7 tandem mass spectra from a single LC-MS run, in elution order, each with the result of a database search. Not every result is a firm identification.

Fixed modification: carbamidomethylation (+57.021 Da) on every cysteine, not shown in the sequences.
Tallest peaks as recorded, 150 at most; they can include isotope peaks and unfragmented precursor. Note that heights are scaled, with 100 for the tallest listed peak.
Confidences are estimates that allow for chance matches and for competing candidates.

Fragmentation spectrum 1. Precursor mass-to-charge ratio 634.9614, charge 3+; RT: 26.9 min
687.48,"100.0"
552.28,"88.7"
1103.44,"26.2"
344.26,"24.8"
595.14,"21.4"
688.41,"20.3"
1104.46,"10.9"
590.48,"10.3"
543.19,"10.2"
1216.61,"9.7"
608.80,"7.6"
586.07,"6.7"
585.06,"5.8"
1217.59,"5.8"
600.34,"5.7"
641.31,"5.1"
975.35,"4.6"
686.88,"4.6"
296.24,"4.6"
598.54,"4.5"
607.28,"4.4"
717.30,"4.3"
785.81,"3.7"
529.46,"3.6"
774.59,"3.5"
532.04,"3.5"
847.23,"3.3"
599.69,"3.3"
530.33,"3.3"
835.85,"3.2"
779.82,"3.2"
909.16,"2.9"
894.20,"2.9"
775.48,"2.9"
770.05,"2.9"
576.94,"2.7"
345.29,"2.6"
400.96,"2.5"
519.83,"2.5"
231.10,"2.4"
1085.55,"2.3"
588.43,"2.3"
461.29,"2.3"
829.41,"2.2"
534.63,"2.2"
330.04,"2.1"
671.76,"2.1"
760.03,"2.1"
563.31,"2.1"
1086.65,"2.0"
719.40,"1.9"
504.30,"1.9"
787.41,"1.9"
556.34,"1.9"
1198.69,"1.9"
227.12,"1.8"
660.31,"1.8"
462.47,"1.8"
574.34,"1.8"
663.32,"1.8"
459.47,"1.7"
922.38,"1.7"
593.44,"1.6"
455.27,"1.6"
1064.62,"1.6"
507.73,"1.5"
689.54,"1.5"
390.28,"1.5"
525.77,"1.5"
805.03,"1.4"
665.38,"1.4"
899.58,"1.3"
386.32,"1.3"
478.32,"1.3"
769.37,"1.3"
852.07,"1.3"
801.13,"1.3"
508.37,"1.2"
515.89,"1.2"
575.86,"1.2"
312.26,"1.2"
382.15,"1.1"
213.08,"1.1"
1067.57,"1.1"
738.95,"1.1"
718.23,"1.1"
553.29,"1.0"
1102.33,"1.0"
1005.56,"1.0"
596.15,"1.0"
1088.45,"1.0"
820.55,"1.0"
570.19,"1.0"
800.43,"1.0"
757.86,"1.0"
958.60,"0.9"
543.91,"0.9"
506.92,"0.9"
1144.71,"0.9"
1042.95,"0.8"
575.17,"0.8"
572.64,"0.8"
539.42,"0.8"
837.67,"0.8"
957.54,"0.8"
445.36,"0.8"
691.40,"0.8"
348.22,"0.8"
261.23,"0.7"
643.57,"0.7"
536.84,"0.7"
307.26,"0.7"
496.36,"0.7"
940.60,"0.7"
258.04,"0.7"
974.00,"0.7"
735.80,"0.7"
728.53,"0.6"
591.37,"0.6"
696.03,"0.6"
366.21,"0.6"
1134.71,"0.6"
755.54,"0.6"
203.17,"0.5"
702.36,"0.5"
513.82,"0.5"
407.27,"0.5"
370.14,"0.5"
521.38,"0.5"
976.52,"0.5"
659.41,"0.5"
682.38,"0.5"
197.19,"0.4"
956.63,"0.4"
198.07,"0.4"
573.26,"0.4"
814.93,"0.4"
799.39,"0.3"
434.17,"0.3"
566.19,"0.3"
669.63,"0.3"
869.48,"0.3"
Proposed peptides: unassigned
Measured neutral mass: 1901.862 Da

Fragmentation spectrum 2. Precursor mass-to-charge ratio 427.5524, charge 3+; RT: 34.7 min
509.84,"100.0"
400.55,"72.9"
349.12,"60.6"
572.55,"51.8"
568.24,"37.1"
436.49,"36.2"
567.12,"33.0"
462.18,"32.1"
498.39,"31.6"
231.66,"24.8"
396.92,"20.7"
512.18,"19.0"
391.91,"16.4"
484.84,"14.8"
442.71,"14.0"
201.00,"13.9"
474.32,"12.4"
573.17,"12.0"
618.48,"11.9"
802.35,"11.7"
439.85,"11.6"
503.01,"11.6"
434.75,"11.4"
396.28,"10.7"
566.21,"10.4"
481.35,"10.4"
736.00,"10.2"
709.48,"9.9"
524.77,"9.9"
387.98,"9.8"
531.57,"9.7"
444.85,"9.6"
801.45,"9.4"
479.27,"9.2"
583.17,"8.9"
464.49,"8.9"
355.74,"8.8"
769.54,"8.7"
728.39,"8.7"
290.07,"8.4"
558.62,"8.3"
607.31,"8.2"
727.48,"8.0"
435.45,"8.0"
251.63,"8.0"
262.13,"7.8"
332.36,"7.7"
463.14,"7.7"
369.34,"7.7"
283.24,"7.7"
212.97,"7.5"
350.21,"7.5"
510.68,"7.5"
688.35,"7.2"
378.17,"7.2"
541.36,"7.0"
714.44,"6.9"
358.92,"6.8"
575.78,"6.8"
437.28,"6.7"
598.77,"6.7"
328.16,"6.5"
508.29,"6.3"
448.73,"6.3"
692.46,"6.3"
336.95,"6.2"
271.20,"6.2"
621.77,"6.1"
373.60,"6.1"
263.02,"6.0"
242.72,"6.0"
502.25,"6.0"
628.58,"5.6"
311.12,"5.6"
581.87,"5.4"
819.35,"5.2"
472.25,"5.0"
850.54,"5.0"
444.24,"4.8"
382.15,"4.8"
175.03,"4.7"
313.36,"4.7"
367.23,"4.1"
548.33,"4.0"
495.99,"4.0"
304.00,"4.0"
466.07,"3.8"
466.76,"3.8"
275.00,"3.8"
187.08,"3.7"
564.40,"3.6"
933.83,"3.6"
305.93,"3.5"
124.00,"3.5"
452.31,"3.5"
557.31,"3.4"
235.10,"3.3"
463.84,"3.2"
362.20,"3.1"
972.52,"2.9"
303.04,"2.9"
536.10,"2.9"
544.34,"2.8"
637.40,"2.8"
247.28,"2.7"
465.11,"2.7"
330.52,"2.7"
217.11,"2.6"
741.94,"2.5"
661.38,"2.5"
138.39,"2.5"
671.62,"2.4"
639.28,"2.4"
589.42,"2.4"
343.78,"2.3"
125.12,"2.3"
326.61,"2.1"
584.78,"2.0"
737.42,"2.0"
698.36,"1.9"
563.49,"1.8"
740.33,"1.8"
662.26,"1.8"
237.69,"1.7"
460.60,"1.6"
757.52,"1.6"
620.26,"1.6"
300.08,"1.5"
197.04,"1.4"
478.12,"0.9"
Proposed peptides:
#1 M[Oxidation]N[Deamidated]FRPGVLSSR (0.90)
Taxon: Homo sapiens; Measured neutral mass: 1279.635 Da
Labelled peaks:
262.13 → y2
349.12 → y3
462.18 → y4
231.66 → y4^2
618.48 → y6
436.49 → y8^2
509.84 → y9^2
567.12 → y10^2
566.21 → b4
819.35 → b7
382.15 → a3
350.21 → y3+i
463.14 → y4+i

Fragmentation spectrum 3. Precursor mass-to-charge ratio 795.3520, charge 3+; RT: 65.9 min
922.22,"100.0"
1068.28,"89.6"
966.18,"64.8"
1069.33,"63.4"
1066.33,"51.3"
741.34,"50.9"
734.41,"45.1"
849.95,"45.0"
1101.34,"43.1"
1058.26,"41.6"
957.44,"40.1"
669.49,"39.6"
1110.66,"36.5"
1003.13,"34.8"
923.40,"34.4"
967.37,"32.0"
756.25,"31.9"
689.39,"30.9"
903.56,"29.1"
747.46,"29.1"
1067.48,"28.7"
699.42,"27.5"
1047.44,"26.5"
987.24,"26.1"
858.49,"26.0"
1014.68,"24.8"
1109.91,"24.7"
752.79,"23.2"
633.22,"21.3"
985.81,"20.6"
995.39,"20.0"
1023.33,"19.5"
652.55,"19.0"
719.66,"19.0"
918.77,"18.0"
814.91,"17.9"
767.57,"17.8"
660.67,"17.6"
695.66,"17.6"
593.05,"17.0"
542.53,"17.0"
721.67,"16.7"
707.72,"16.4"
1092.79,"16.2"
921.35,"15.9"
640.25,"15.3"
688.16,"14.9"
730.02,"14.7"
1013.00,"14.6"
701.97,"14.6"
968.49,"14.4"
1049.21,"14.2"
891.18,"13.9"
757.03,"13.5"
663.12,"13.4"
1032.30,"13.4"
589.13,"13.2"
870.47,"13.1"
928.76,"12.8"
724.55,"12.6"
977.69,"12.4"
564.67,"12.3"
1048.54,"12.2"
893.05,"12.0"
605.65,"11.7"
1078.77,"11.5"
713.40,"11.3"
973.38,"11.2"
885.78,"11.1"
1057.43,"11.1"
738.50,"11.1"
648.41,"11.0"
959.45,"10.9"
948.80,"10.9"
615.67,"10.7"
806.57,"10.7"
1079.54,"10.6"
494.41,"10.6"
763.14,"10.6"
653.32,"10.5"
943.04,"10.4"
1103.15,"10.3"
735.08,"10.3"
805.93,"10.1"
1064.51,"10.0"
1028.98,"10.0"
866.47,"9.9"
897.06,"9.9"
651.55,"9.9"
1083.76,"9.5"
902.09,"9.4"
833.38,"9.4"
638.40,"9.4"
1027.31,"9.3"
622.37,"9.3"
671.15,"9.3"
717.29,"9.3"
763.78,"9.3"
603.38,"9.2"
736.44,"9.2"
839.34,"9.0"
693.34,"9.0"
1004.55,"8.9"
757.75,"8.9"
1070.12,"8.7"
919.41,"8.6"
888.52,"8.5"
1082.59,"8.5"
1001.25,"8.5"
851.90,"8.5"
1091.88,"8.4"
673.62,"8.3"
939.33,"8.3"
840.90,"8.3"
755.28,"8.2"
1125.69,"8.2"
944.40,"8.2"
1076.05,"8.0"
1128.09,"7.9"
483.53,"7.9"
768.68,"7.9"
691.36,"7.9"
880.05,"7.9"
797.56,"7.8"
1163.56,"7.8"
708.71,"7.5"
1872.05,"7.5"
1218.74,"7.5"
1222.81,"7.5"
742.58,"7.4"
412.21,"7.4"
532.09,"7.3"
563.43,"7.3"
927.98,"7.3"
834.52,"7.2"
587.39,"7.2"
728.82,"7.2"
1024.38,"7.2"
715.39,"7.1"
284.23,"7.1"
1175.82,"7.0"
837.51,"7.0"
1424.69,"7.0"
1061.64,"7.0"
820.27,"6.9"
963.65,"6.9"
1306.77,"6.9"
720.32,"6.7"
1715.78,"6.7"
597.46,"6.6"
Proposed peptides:
#1 DLTSLGHNENQQGSFSSQGGSSF (0.99)
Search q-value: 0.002; Taxon: Homo sapiens; Measured neutral mass: 2383.034 Da; Peptide ends: one end was not made by the enzyme
Labelled peaks:
756.25 → y8
903.56 → y9
1047.44 → y11
927.98 → y18^2
1078.77 → y21^2
587.39 → b6
724.55 → b7
605.65 → b11^2
741.34 → b14^2
814.91 → b15^2
1715.78 → b16
858.49 → b16^2
902.09 → b17^2
966.18 → b18^2
1023.33 → b20^2
1066.33 → b21^2
1109.91 → b22^2
973.38 → y10-NH3
820.27 → b8-H2O
1064.51 → b10-NH3
669.49 → b12^2 or y7
1048.54 → y11+i

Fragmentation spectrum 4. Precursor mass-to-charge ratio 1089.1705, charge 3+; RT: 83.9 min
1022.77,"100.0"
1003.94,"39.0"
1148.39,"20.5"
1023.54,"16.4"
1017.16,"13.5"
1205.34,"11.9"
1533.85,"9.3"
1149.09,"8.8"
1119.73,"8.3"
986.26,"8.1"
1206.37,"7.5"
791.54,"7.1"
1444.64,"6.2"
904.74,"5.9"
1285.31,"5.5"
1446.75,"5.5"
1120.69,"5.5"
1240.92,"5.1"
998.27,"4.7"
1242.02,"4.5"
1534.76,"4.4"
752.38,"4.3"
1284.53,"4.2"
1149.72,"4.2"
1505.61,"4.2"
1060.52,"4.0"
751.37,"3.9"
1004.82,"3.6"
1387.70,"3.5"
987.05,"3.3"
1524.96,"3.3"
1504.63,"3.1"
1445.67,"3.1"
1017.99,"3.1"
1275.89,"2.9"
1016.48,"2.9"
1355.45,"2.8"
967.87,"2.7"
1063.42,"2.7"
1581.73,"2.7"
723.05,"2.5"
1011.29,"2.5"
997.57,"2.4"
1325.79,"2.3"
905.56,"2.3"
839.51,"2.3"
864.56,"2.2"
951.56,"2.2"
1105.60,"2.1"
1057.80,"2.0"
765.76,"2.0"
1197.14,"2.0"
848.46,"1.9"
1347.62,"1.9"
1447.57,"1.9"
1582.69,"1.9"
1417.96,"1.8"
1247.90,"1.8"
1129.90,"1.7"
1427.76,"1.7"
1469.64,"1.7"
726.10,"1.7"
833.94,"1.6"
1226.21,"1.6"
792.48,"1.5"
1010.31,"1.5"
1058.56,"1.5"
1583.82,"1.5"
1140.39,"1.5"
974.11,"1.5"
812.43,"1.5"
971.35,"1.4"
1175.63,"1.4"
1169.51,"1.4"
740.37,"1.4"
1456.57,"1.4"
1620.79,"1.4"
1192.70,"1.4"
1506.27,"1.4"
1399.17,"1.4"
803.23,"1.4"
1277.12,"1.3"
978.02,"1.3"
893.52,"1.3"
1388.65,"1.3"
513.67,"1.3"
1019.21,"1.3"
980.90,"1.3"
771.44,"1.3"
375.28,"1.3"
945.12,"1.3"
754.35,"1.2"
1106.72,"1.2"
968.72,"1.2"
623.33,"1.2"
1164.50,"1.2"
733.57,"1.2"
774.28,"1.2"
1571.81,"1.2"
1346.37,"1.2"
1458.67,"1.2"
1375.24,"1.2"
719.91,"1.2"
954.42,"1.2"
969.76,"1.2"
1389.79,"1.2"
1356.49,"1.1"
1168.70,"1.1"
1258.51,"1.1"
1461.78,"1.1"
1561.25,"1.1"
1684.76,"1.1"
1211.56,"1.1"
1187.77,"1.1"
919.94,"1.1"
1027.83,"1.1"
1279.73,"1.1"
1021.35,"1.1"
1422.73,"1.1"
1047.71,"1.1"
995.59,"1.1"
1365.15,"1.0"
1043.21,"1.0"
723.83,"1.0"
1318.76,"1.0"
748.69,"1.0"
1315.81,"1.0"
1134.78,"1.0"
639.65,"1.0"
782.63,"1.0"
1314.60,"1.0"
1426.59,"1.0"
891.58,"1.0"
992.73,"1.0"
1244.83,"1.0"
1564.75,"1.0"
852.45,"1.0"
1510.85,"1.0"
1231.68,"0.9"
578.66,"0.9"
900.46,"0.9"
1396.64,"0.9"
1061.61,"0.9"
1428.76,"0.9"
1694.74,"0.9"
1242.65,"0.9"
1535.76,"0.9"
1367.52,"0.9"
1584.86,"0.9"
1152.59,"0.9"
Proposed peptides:
#1 SLGPN[Ammonia-loss]SCSANGPGLYLIHGPNLYCYSDVEK (0.30)
#2 SLGPNSCSAN[Ammonia-loss]GPGLYLIHGPNLYCYSDVEK (0.25)
#3 none of these (0.45)
The doubt is over which residue is modified.
Measured neutral mass: 3264.490 Da
Labelled peaks, assuming the first:
1063.42 → y8
1387.70 → y11
1444.64 → y12
723.05 → y12^2
1581.73 → y13
791.54 → y13^2
904.74 → y15^2
986.26 → y16^2
1119.73 → y19^2
1148.39 → y20^2
1205.34 → y21^2
1240.92 → y22^2
1504.63 → y27^2
1003.94 → y27^3
1022.77 → y28^3
1011.29 → b11-NH3
1388.65 → y11+i
1445.67 → y12+i
1582.69 → y13+i

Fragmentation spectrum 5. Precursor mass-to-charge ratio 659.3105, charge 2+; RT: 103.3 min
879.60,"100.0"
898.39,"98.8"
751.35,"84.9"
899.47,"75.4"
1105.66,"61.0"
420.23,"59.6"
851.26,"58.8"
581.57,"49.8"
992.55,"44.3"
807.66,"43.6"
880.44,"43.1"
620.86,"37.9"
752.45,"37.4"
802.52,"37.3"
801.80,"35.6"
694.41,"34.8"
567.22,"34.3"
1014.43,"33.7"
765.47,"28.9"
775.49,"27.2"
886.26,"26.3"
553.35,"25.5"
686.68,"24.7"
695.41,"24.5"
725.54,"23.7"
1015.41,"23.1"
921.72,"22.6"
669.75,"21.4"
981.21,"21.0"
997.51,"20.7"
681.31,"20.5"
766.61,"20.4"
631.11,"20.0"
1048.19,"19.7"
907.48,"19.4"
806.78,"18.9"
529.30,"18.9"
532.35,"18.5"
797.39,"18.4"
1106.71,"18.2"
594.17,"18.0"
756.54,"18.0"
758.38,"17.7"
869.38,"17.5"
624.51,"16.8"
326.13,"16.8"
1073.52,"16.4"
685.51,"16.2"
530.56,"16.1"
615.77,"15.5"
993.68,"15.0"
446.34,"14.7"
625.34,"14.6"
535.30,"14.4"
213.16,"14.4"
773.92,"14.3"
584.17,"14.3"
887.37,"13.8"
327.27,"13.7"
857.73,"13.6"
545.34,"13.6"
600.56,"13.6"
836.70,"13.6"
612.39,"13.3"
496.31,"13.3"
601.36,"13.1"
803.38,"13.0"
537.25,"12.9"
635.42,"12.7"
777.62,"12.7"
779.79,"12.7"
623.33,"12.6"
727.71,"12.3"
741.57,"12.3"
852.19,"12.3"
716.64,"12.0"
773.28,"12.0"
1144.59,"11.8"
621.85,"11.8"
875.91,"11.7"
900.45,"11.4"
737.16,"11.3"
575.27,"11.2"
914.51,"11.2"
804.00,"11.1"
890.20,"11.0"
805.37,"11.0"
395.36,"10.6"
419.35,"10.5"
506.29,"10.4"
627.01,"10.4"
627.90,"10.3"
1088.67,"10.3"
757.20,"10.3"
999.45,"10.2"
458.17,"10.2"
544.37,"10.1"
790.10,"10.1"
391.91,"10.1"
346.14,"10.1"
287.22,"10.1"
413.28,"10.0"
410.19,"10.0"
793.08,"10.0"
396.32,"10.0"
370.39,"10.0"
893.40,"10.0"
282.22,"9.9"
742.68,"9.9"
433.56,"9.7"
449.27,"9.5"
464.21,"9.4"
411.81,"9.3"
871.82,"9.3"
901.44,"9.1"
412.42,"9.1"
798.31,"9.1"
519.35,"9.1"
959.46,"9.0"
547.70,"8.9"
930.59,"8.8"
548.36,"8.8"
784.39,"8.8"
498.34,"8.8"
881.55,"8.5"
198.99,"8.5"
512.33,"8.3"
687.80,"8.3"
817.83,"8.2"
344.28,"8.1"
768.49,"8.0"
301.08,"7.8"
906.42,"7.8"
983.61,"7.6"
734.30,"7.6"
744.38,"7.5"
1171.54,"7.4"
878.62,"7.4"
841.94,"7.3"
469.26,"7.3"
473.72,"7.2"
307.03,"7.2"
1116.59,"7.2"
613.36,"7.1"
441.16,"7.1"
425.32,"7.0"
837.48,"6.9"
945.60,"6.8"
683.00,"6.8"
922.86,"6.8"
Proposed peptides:
#1 [Formyl]-DYIFGNYIER (0.75)
#2 none of these (0.25)
Measured neutral mass: 1316.606 Da
Labelled peaks:
694.41 → y5
751.35 → y6
898.39 → y7
307.03 → b2
420.23 → b3
567.22 → b4
1014.43 → b8
734.30 → y6-NH3
752.45 → y6+i
1015.41 → b8+i

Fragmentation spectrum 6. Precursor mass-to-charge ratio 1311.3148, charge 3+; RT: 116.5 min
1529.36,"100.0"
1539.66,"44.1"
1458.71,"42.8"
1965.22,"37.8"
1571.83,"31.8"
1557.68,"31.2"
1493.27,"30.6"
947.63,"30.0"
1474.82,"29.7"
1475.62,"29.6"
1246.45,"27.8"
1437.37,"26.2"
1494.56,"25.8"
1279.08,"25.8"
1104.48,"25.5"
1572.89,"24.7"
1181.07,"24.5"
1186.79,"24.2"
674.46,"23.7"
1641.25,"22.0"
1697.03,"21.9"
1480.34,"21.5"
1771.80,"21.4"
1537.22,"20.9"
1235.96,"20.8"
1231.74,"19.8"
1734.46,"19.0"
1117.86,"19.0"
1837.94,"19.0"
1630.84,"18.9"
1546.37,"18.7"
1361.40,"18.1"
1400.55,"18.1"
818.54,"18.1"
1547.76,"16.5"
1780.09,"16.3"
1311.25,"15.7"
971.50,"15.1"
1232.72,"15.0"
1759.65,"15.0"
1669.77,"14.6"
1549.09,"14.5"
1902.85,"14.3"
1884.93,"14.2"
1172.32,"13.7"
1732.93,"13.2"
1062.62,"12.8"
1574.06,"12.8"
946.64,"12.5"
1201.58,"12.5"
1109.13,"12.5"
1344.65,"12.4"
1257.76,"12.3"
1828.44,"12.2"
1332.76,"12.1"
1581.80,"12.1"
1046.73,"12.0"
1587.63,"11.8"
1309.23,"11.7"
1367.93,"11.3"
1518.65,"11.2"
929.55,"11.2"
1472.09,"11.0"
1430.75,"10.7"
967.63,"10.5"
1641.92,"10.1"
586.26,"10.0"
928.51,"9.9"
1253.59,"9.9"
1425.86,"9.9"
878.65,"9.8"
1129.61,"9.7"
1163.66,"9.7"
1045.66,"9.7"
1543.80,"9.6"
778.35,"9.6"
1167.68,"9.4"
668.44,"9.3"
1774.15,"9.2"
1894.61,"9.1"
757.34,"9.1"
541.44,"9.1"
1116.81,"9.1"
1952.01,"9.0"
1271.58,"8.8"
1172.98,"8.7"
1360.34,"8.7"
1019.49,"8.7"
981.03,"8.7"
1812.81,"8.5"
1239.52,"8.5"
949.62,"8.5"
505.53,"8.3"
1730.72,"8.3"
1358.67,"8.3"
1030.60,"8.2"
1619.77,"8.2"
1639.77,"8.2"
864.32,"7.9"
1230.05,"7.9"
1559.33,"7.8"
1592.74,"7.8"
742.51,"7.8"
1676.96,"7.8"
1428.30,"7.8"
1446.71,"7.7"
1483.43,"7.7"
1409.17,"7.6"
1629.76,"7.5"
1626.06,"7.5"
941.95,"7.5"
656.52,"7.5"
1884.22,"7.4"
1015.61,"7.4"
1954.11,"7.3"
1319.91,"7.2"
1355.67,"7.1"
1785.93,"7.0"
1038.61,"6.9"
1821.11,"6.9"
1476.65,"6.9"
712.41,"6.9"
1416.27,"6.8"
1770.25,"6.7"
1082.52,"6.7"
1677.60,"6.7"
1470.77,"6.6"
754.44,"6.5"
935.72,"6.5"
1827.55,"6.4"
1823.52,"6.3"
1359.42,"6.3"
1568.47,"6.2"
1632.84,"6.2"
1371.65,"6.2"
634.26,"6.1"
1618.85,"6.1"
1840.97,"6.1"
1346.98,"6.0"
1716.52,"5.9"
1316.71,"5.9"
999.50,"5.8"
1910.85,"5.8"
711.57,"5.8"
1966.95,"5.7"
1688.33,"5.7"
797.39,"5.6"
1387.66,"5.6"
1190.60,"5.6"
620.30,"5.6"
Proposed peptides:
#1 GGASEHITTLAYQELPTADLMQEWGDAVQYNPAIIK picked at isotope +1 (0.70)
#2 GGASEHITTLAYQELPTADLMQ[Deamidated]EWGDAVQYNPAIIK (0.15)
#3 none of these (0.15)
Taxon: Homo sapiens; Measured neutral mass: 3930.923 Da (M+1 peak)
Labelled peaks, assuming the first:
541.44 → y5
818.54 → y7
946.64 → y8
1045.66 → y9
1116.81 → y10
1231.74 → y11
1474.82 → y13
1539.66 → y27^2
1697.03 → y30^2
967.63 → b10
1038.61 → b11
1201.58 → b12
1458.71 → b14
1571.83 → b15
1840.97 → b18
1493.27 → b28^2
1557.68 → b29^2
1780.09 → b33^2
928.51 → y8-H2O
929.55 → y8-NH3
634.26 → b7-H2O
1232.72 → y11+i
1572.89 → b15+i

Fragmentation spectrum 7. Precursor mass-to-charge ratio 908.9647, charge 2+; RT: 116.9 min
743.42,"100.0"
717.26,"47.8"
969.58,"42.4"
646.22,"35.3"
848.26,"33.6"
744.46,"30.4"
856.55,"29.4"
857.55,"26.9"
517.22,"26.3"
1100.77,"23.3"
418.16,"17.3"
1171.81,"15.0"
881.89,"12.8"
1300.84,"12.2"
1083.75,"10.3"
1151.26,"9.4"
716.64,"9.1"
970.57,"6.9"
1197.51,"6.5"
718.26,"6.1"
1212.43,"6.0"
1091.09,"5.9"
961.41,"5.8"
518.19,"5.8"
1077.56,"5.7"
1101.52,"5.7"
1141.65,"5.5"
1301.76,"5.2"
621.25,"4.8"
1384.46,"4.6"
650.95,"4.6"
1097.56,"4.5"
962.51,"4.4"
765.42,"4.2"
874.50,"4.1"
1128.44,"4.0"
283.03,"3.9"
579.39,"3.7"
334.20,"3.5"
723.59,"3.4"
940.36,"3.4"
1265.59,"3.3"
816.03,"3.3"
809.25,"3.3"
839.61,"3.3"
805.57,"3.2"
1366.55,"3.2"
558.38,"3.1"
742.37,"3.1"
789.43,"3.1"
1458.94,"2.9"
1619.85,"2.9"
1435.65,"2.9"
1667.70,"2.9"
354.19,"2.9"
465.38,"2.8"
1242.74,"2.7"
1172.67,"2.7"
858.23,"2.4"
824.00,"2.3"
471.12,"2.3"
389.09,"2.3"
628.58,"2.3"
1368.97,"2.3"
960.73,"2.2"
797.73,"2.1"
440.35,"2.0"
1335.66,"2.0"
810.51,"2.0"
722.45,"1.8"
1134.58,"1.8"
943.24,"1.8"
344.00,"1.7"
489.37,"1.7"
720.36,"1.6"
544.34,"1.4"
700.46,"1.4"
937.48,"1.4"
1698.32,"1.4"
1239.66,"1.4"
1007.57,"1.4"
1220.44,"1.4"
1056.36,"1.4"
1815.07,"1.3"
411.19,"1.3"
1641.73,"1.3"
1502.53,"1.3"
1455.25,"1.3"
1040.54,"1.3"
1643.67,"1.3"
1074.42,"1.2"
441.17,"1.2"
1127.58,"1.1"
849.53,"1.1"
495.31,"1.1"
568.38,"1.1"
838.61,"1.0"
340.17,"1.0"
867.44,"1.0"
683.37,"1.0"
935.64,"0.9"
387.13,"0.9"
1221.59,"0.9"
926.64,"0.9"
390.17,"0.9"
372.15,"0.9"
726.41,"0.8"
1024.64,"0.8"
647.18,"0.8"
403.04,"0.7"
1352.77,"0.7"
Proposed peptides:
#1 [Formyl]-MEEVEAMLLPETLKR (0.90)
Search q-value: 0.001; Taxon: Homo sapiens; Measured neutral mass: 1815.915 Da
Labelled peaks:
743.42 → y6
856.55 → y7
969.58 → y8
1100.77 → y9
1171.81 → y10
1300.84 → y11
650.95 → y11^2
418.16 → b3
646.22 → b5
717.26 → b6
848.26 → b7
961.41 → b8
839.61 → y7-NH3
1083.75 → y9-NH3
517.22 → b4 or y4
647.18 → b5+i
718.26 → b6+i
744.46 → y6+i
962.51 → b8+i
970.57 → y8+i
1172.67 → y10+i
1301.76 → y11+i

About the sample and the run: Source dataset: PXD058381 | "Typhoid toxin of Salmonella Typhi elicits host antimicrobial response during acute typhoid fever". Species: Homo sapiens. Conditions of this sample: material: blood plasma, immunodepleted of 14 abundant proteins. Digestion enzyme: trypsin. Mass spectrometer LTQ Orbitrap Elite, fragmentation CID. The fragment scans are low resolution (about ±0.5 m/z).